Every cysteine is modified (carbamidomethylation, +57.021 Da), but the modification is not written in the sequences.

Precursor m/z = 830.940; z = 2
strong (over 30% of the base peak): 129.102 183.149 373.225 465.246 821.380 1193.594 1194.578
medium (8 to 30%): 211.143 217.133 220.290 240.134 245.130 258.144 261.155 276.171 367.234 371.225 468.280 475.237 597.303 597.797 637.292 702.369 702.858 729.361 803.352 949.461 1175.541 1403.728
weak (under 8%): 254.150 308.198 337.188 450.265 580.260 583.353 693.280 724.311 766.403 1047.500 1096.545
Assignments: y1-H2O+ (129.102), int PL-CO (183.149), int PL (211.143), int PF-CO (217.133), b2-H2O+ (240.134), int PF (245.130), b2+ (258.144), y3+ (261.155), int FK (276.171), int PLP (308.198), b3-H2O+ (337.188), int PFK (373.225), b4-H2O+ (450.265), y5+ (465.246), b4+ (468.280), y10++ (475.237), y12++ (597.303), y7+ (637.292), y14++ (702.369), b14++ (729.361), y15++ (766.403), y9+ (821.380), y10+ (949.461), y11+ (1096.545), y12+ (1193.594), y14+ (1403.728)
ID: EKPLPFKPSGN(+0.98)GFGGK, probability 99%
PTMs: deamidation on N11
Elemental formula: C77H117N19O22
Calculated monoisotopic mass: 1659.8621 Da
Intensity explained: 81%
Bond coverage: 10 of 15
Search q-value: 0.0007
Source protein: DEAD-box ATP-dependent RNA helicase CshA (cshA, P0A4D7)
Organism: Streptococcus pneumoniae

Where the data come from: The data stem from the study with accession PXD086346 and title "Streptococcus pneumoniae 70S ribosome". Sample: Streptococcus pneumoniae TIGR4. Conditions of this sample: strain: TIGR4; material: purified 70S ribosome; extract: in-gel trypsin digest, three gel slices. The protein sample was treated with trypsin for digestion. Mass spectrometer used: Q Exactive HF.